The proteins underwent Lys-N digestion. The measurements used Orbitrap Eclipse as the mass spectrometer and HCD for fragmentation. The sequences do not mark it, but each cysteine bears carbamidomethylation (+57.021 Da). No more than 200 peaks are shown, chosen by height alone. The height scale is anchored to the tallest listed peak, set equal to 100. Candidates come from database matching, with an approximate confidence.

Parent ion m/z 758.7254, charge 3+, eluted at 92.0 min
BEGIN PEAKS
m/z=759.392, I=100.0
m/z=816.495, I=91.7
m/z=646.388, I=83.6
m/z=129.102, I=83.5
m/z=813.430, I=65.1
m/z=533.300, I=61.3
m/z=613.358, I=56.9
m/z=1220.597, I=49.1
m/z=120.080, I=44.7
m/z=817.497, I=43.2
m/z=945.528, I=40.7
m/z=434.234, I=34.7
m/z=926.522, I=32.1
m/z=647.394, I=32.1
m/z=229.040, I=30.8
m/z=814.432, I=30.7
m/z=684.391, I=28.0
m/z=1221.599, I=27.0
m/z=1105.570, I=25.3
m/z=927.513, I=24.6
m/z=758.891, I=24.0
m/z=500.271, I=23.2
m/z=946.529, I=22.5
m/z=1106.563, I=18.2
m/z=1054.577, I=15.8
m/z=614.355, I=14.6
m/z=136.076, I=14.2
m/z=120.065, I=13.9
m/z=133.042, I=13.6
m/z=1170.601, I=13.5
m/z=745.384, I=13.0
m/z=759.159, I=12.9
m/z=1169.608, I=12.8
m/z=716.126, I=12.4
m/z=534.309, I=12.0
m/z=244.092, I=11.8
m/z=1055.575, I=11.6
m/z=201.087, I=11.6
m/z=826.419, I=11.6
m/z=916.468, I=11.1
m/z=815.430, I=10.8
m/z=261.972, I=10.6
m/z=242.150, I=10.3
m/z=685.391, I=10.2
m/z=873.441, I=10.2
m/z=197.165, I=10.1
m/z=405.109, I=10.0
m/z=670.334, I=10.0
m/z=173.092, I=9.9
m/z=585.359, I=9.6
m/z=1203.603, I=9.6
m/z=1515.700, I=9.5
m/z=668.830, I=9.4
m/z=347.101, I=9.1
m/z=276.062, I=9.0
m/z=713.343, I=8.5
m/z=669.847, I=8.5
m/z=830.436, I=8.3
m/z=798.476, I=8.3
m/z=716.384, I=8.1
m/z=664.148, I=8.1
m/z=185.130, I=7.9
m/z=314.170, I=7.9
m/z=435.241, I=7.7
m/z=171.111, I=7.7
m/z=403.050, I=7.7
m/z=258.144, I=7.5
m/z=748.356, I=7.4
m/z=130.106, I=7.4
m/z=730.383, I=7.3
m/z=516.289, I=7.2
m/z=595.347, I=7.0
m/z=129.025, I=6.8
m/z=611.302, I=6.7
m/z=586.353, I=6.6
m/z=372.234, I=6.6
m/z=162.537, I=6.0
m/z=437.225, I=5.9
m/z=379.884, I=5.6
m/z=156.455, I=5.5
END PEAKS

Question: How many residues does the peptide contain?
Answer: 20 residues long.

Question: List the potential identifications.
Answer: KEELIAELQDCEGLIVRSAT
Chance of being right: 99%

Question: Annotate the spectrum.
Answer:
120.065  y1
133.042  imm(C(cam))
171.111  int GL
173.092  y2-H2O
185.130  int IA
201.087  int AE
242.150  int LQ
244.092  int QD
258.144  b2
314.170  int IAE
347.101  int CEG
405.109  int DCE
434.234  y4
435.241  y4+i
500.271  b4
533.300  y5
585.359  a5
595.347  b5-H2O
613.358  b5
646.388  y6
647.394  y6+i
684.391  b6
685.391  b6+i
798.476  y8-H2O
813.430  b7
814.432  b7+i
815.430  b7+2i
816.495  y8
817.497  y8+i
926.522  b8
927.513  y9-H2O
945.528  y9
946.529  y9+i
1054.577  b9
1055.575  b9+i
1105.570  y10
1169.608  b10
1220.597  y11
1221.599  y11+i
1515.700  b13

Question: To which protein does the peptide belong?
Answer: D-3-phosphoglycerate dehydrogenase (PHGDH, O43175), residues 38 to 57.

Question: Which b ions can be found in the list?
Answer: b2, b4, b5, b6, b7, b8, b9, b10 and b13.